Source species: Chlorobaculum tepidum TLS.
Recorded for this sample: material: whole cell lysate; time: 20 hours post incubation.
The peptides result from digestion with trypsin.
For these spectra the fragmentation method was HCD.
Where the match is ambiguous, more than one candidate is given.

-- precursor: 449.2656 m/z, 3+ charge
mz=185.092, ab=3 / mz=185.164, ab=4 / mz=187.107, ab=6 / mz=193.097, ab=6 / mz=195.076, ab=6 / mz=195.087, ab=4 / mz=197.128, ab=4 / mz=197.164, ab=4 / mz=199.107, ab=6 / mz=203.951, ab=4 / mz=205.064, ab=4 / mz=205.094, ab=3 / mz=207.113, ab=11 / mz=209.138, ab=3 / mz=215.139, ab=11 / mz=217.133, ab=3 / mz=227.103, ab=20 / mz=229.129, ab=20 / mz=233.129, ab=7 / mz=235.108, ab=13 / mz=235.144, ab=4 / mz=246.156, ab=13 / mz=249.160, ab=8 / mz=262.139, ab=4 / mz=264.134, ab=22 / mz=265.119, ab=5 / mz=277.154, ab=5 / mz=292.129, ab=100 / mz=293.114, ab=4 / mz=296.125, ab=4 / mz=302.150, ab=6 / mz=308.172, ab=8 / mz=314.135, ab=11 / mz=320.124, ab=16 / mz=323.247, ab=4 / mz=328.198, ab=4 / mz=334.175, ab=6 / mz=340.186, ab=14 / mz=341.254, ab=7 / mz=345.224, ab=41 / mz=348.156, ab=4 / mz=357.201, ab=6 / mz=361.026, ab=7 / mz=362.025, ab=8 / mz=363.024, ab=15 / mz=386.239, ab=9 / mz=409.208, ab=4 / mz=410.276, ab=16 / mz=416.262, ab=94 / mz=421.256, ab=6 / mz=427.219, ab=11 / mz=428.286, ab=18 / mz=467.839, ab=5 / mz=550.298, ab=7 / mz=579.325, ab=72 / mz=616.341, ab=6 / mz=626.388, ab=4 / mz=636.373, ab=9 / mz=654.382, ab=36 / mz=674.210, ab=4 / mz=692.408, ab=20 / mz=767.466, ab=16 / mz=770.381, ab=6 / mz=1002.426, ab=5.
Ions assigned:
y2 +AR 246.156
y3 +V 345.224
y4 +A 416.262
y5 +Y 579.325
y6 +L 692.408
b3 +KVL 341.254
b4 +S 428.286
b6 +PE 654.382
b7 +L 767.466
y2-17 229.129
y3-17 328.198
b3-18 323.247
b4-18 410.276
b6-18 636.373
a6 626.388
SP internal 185.092
PE-28 internal 199.107
YA-28 internal 207.113
PE internal 227.103
YA internal 235.108
LY-28 internal 249.160
LY internal 277.154
SPE-18 internal 296.125
SPE internal 314.135
YAV internal 334.175
PEL internal 340.186
LSPE internal 427.219
Sequence: KVLSPELYAVAR, probability 99%
Formula: C62H104N16O17
Calculated monoisotopic mass: 1344.7765 Da
Intensity explained: 60%
Measured neutral mass: 1344.775 Da
Order not shown by the fragments: K1-L3, P5-E6, A11-R12